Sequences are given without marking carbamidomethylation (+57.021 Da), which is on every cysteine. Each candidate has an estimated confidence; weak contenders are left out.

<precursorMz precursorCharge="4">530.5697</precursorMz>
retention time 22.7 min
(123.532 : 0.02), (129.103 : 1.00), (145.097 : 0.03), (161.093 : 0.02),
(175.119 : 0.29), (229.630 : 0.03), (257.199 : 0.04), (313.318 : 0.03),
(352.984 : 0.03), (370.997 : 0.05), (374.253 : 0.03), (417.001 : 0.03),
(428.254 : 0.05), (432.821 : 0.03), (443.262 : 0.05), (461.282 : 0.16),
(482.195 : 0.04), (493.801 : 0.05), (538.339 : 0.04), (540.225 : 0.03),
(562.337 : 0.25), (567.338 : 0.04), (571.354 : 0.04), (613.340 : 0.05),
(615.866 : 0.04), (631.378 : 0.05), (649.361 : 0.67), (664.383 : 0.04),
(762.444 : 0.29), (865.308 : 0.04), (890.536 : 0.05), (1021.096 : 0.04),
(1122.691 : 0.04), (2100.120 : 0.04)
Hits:
- KKEGKISSKTAAKLSTSAKR - 0.99
PTMs: none
Formula: C90H167N29O29
Explained intensity: 82%
Cleavages seen: 13 of 19
From protein: Ubiquitin-conjugating enzyme E2 E2 (UBE2E2, Q96LR5)
Residues: 40-59
Protein's organism: Homo sapiens
Assigned peaks: b2++ 129.103; y1 175.119; b2 257.199; y3 374.253; b4 443.262; y4 461.282; b9++ 493.801; y5 562.337; y11++ 567.338; b5 571.354; y12++ 631.378; y6 649.361; y19+++ 664.383; y7 762.444; y8 890.536

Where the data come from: The specimen is from Homo sapiens. Peptides were generated by digestion with trypsin. The peptide ions were fragmented by HCD.